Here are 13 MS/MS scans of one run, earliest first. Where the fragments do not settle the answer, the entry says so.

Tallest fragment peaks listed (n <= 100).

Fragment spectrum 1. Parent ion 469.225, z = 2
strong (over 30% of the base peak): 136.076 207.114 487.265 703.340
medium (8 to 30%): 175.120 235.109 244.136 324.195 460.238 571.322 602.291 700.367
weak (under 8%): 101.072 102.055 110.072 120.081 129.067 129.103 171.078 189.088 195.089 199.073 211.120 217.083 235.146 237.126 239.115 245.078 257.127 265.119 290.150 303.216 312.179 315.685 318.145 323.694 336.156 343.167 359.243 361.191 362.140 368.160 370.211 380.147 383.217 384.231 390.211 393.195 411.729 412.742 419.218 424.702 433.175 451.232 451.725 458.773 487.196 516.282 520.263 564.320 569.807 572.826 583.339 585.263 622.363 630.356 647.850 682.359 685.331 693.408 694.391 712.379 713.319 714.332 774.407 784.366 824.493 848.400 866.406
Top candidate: AYTDPSQR [almost certain]
Peaks accounted for: Q immonium = 101.072, Y immonium = 136.076, y1 = 175.120, int(TD-CO) = 189.088, int(TD-H2O) = 199.073, a2 = 207.114, int(TD) = 217.083, b2 = 235.109, int(YT-CO) = 237.126, y4++ = 244.136, int(YT) = 265.119, b3-H2O = 318.145, b3 = 336.156, y6-H2O++ = 343.167, int(YTD) = 380.147, y3 = 390.211, y7-H2O++ = 424.702, b4-H2O = 433.175, y4 = 487.265, y5-NH3 = 585.263, y5 = 602.291, y6-H2O = 685.331, y6 = 703.340, y7-H2O = 848.400, y7 = 866.406

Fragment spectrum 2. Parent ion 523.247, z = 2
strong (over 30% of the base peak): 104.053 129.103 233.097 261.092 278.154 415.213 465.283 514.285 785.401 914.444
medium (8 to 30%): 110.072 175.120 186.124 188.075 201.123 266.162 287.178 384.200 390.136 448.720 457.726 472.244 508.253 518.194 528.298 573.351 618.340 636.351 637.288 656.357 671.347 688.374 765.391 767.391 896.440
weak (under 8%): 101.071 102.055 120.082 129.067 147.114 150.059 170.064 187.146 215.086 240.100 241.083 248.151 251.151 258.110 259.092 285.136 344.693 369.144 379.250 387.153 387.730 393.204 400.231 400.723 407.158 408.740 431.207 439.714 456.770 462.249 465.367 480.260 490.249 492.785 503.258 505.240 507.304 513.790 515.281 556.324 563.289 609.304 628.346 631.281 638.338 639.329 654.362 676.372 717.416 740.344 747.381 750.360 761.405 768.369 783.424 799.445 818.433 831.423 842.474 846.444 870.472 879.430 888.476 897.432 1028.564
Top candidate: MEEQLHKM [almost certain]
Peaks accounted for: Q immonium = 101.071, E immonium = 102.055, M immonium = 104.053, H immonium = 110.072, y1 = 150.059, a2 = 233.097, int(EQ-H2O) = 240.100, int(EE-H2O) = 241.083, int(LH) = 251.151, int(EQ) = 258.110, int(EE) = 259.092, b2 = 261.092, int(HK) = 266.162, y2 = 278.154, int(EEQ-H2O) = 369.144, int(LHK) = 379.250, y6-H2O++ = 384.200, int(EEQ) = 387.153, b3 = 390.136, y6++ = 393.204, y3 = 415.213, b7-H2O++ = 439.714, b7++ = 448.720, y7++ = 457.726, int(QLHK) = 507.304, int(EQLH) = 508.253, b4 = 518.194, y4 = 528.298, b5 = 631.281, y5-NH3 = 639.329, y5 = 656.357, y6-H2O = 767.391, y6-NH3 = 768.369, y6 = 785.401, b7 = 896.440, y7 = 914.444

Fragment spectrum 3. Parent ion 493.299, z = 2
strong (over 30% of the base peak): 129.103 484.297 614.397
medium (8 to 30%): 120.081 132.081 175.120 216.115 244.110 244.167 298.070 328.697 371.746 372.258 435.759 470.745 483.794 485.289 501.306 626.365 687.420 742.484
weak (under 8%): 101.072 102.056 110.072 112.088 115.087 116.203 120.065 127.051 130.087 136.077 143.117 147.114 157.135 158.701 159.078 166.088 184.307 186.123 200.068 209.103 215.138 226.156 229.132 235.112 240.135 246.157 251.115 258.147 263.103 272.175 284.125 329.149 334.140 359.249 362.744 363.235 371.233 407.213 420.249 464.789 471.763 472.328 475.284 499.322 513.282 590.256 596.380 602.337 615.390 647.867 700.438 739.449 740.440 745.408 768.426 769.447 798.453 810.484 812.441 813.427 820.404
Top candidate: GWKLEKPK [almost certain]
Peaks accounted for: E immonium = 102.056, y1-H2O = 129.103, y1-NH3 = 130.087, y1 = 147.114, a2 = 216.115, y2-H2O = 226.156, b2 = 244.110, y2 = 244.167, y6-H2O++ = 362.744, y6-NH3++ = 363.235, int(KLE) = 371.233, y6++ = 371.746, y3 = 372.258, b7++ = 420.249, y7++ = 464.789, precursor-H2O++ = 484.297, b4 = 485.289, y4 = 501.306, y5-H2O = 596.380, y5 = 614.397, y6 = 742.484

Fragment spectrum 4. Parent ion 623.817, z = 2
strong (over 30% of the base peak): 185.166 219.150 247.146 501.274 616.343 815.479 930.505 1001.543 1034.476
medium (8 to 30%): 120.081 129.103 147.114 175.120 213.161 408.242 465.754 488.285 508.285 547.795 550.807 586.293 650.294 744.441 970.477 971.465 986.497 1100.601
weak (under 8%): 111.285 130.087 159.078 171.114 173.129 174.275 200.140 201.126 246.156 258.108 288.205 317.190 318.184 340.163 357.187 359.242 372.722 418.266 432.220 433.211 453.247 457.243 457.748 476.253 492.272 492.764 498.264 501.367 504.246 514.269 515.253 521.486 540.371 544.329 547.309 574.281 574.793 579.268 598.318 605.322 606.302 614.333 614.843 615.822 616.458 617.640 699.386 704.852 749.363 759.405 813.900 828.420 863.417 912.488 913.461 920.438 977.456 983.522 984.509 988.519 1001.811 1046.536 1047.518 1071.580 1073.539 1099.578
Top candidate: VLGGGNVAM[Oxidation]DAAR [about even]; VIGGGNVAM[Oxidation]DAAR [about even]
Peaks accounted for for the leading candidate: y1 = 175.120, a2 = 185.166, b2 = 213.161, y2 = 246.156, y3 = 317.190, y4 = 432.220, b6 = 498.264, y12++ = 574.281, y6-CH4SO = 586.293, y6 = 650.294, y7 = 749.363, y8 = 863.417, y9 = 920.438, y11-CH4SO = 970.477, y10 = 977.456, y11 = 1034.476

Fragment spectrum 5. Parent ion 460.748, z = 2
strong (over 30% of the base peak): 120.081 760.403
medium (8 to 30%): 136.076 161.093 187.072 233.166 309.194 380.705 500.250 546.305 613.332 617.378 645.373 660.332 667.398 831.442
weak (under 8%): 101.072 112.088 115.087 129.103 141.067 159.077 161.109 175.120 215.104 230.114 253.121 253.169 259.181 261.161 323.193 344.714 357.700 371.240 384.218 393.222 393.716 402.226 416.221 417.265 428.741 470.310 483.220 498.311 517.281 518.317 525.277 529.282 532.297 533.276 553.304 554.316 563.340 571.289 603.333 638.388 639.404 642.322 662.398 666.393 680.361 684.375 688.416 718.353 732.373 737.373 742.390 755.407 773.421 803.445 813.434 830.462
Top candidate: FLREVDAA [almost certain]
Peaks accounted for: R-NH3 immonium = 112.088, F immonium = 120.081, int(DA-CO) = 159.077, y2 = 161.093, int(DA) = 187.072, int(VD) = 215.104, a2 = 233.166, b2 = 261.161, b5++ = 323.193, b6++ = 380.705, b7++ = 416.221, b3 = 417.265, int(REVD) = 500.250, b4-NH3 = 529.282, b4 = 546.305, a5 = 617.378, y6-H2O = 642.322, b5 = 645.373, y6 = 660.332, b6-H2O = 742.390, y7-H2O = 755.407, b6 = 760.403, y7 = 773.421, a7 = 803.445, b7-H2O = 813.434, b7 = 831.442

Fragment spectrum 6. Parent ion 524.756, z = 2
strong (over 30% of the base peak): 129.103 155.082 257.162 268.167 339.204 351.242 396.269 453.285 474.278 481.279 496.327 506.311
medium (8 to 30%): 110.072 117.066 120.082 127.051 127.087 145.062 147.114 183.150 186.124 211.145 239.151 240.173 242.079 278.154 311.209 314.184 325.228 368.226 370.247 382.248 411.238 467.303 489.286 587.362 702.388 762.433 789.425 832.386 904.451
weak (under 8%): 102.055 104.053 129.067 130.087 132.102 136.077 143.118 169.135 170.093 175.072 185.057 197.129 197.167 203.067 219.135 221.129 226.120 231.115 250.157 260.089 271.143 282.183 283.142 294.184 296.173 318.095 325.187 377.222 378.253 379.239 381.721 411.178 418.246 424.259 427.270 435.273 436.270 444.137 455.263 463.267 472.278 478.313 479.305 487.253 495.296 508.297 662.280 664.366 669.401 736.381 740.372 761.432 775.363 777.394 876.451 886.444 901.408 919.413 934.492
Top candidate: GSDSDLPVMK [almost certain]
Peaks accounted for: M immonium = 104.053, a2 = 117.066, b2-H2O = 127.051, y1-H2O = 129.103, y1-NH3 = 130.087, b2 = 145.062, y1 = 147.114, b3-H2O = 242.079, b3 = 260.089, y2 = 278.154, y5++ = 294.184, y3 = 377.222, b5-H2O = 444.137, y4 = 474.278, y5 = 587.362, y6 = 702.388, y7 = 789.425, y8-H2O = 886.444, y8 = 904.451

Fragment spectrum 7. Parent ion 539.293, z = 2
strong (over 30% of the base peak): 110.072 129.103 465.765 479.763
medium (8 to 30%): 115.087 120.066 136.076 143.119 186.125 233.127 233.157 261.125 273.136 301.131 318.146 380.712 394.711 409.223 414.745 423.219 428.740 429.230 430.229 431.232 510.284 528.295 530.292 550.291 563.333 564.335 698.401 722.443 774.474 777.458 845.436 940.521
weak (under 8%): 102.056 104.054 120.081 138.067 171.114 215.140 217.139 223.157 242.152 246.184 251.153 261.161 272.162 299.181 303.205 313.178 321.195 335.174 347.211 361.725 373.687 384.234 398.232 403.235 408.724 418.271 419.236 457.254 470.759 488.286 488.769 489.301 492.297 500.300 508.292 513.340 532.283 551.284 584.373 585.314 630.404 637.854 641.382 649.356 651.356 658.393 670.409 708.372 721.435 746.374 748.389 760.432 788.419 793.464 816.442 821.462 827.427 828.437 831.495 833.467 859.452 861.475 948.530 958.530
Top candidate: HYKVPYGLT [almost certain]
Peaks accounted for: y1-H2O = 102.056, H immonium = 110.072, y1 = 120.066, Y immonium = 136.076, int(GL-CO) = 143.119, int(GL) = 171.114, y2-H2O = 215.140, int(PY) = 261.125, y3-H2O = 272.162, a2 = 273.136, b2 = 301.131, b5++ = 313.178, int(PYG) = 318.146, y7-NH3++ = 380.712, b6++ = 394.711, b7++ = 423.219, b3 = 429.230, int(PYGL) = 431.232, y8++ = 470.759, b8++ = 479.763, int(YKVP) = 488.286, a4 = 500.300, b4-H2O = 510.284, b4 = 528.295, precursor-H2O++ = 530.292, y5-H2O = 532.283, y5 = 550.291, y6 = 649.356, y7-NH3 = 760.432, y7 = 777.458, b6 = 788.419, b7-H2O = 827.427, b7 = 845.436, y8 = 940.521, b8 = 958.530

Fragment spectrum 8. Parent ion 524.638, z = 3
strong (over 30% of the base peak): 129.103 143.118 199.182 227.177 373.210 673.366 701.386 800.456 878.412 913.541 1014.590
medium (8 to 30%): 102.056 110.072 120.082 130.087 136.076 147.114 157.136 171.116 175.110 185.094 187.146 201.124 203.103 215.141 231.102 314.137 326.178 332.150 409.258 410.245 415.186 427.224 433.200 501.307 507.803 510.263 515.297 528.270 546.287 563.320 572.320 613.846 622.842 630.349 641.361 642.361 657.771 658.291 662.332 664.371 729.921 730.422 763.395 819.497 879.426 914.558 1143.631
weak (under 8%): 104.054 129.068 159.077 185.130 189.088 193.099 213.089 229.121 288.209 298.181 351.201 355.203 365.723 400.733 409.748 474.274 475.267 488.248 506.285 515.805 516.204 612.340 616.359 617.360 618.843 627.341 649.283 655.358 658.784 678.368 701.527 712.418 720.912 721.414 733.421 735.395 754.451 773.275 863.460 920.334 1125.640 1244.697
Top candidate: ILTTETLVAEKPEK [almost certain]
Peaks accounted for: E immonium = 102.056, y1-H2O = 129.103, y1-NH3 = 130.087, int(VA-CO) = 143.118, y1 = 147.114, int(VA) = 171.116, int(TT-CO) = 175.110, int(TT-H2O) = 185.094, int(LT-CO) = 187.146, a2 = 199.182, int(TT) = 203.103, int(LT) = 215.141, b2 = 227.177, y6++ = 351.201, y3-H2O = 355.203, y3 = 373.210, y7++ = 400.733, y4 = 501.307, y9++ = 507.803, y10-H2O++ = 563.320, y10++ = 572.320, y5-H2O = 612.340, y11++ = 622.842, y5 = 630.349, y12++ = 673.366, y6 = 701.386, y13-H2O++ = 720.912, y13-H2O++ 13C = 721.414, y7 = 800.456, y8 = 913.541, y9 = 1014.590, y10 = 1143.631

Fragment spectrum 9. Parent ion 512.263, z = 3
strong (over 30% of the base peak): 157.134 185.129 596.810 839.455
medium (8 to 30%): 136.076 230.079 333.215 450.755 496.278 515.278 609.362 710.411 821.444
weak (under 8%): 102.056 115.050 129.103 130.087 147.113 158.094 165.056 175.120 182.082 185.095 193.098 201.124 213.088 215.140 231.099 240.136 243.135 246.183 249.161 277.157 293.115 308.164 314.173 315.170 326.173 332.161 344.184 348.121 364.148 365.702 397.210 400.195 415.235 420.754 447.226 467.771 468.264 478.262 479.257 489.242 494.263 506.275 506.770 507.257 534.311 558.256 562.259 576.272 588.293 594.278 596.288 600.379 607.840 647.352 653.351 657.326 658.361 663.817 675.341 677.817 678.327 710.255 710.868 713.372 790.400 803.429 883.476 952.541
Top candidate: GGDLYEAVNEGVRR [almost certain]
Peaks accounted for: E immonium = 102.056, b2 = 115.050, Y immonium = 136.076, y1-NH3 = 158.094, y1 = 175.120, b3 = 230.079, int(YEA) = 364.148, y6++ = 365.702, y7++ = 415.235, y8++ = 450.755, y9-H2O++ = 506.275, y9-NH3++ = 506.770, y9++ = 515.278, y10-NH3++ = 588.293, y10++ = 596.810, y11++ = 653.351, y12++ = 710.868, y6-NH3 = 713.372, y8-NH3 = 883.476

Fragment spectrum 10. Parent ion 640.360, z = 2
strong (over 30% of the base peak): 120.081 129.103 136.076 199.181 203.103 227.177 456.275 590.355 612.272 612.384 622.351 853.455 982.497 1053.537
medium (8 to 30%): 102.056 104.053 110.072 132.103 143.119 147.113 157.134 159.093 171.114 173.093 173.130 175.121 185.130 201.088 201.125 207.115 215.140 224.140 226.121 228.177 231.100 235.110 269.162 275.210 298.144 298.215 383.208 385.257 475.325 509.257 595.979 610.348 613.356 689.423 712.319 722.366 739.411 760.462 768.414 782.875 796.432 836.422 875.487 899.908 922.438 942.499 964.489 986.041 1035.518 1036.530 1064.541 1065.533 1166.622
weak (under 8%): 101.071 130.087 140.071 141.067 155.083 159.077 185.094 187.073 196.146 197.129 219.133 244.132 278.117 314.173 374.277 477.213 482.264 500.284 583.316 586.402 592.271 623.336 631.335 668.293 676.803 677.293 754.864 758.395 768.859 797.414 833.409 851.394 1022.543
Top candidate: ILAEGGVGSINHL [almost certain]
Peaks accounted for: E immonium = 102.056, H immonium = 110.072, y1 = 132.103, a2 = 199.181, int(VGS-H2O) = 226.121, b2 = 227.177, int(VGS) = 244.132, y2 = 269.162, b3 = 298.215, int(LAE) = 314.173, y3 = 383.208, y5 = 583.316, b7-H2O = 622.351, y7 = 739.411, y8 = 796.432, y9-NH3 = 836.422, y9 = 853.455, y10-H2O = 964.489, y10 = 982.497, y11-H2O = 1035.518, y11 = 1053.537, y12 = 1166.622

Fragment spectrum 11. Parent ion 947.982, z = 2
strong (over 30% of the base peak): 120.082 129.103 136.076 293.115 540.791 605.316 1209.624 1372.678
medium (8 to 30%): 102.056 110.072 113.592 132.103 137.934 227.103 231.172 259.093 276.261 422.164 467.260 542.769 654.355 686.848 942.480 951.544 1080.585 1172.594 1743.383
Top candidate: RPEIASPTVEEYYEVL [highly likely]
Peaks accounted for: E immonium = 102.056, y1 = 132.103, Y immonium = 136.076, int(PE) = 227.103, y2 = 231.172, int(EE) = 259.093, int(EY) = 293.115, b9-H2O++ = 467.260, b10++ = 540.791, b11++ = 605.316, b6 = 654.355, b12++ = 686.848, b9 = 951.544, b10 = 1080.585, b11 = 1209.624, b12 = 1372.678

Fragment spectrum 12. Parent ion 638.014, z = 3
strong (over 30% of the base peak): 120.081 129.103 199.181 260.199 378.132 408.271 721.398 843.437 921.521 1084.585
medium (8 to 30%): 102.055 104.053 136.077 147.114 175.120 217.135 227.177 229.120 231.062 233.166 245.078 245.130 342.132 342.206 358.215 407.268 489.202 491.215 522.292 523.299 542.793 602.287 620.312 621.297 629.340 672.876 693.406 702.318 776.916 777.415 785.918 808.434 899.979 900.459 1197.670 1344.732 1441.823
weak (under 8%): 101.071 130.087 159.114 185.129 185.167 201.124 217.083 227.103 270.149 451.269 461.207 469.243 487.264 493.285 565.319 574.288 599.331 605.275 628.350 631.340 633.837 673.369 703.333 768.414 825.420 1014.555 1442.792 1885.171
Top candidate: no confident match

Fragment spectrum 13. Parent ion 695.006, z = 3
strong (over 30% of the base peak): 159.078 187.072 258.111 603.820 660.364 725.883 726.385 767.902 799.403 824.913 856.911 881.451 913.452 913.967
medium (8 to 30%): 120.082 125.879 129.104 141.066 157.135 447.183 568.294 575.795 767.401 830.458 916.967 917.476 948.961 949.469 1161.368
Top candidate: DAALDM[Oxidation]MLAEGLENVYRR [highly likely]
Peaks accounted for: a2 = 159.078, b2 = 187.072, b3 = 258.111, y9++ = 568.294, y10++ = 603.820, y11++ = 660.364, y12++ = 725.883, y12++ 13C = 726.385, y13-CH4SO++ = 767.401, y13++ = 799.403, y14-CH4SO++ = 824.913, y14++ = 856.911, y15-CH4SO++ = 881.451, y15++ = 913.452, y16++ = 948.961, y16++ 13C = 949.469

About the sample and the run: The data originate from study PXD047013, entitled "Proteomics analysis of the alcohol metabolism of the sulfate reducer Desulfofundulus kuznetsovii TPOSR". The origin of the sample is Desulfofundulus sp. TPOSR. Recorded for this sample: strain: TPOSR (DSM 110707); genome: GCF_011393055.1; material: cells; treatment: methanol (20 mM) as electron donor; time: mid-exponential phase. The peptides come from proteins digested with trypsin. Fragmentation: HCD; instrument: Orbitrap Exploris 480.